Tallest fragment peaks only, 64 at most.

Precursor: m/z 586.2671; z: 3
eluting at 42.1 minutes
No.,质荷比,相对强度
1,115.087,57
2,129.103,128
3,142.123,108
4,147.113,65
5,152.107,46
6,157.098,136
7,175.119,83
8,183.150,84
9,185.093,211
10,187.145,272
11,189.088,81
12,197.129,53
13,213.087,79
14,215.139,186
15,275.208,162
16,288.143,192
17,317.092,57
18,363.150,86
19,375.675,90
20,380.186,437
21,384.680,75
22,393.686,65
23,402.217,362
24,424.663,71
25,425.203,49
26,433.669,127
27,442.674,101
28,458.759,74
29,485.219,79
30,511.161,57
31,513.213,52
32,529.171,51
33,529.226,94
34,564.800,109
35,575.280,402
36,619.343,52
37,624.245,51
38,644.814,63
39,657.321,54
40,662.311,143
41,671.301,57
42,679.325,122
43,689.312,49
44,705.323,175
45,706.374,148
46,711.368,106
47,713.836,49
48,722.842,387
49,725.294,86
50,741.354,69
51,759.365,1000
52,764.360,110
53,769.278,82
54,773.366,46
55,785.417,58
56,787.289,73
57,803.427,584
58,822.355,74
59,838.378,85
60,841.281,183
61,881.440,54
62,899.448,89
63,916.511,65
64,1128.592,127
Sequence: LTSS(ph)C(cam)PDLPSQTDKK - good
Modifications: phosphorylation on S4 and carbamidomethylation on C5; Molecular formula: C69H118N19O30PS; Share of listed intensity explained: 40%; Organism: Homo sapiens; Measured neutral mass: 1755.779 Da; Order not shown by the fragments: S3-S4, P6-D7, Q11-D13
Explained peaks:
147.113 y1+
275.208 y2+
619.343 y5+
706.374 y6+
803.427 y7+
402.217 y7++
916.511 y8+
458.759 y8++
1128.592 y10+
564.800 y10++
644.814 y11++
822.355 y14++
215.139 b2+
841.281 b7+
129.103 y1-H2O+
785.417 y7-H2O+
679.325 y12-H3PO4++
722.842 y13-H3PO4++
773.366 y14-H3PO4++
197.129 b2-H2O+
187.145 a2+
529.226 PSQTD internal
657.321 PSQTDK internal

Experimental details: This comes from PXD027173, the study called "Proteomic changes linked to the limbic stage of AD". Taxonomy: Homo sapiens. Proteins were proteolysed with trypsin. The fragmentation method was HCD, and the measurements were made on Q Exactive HF.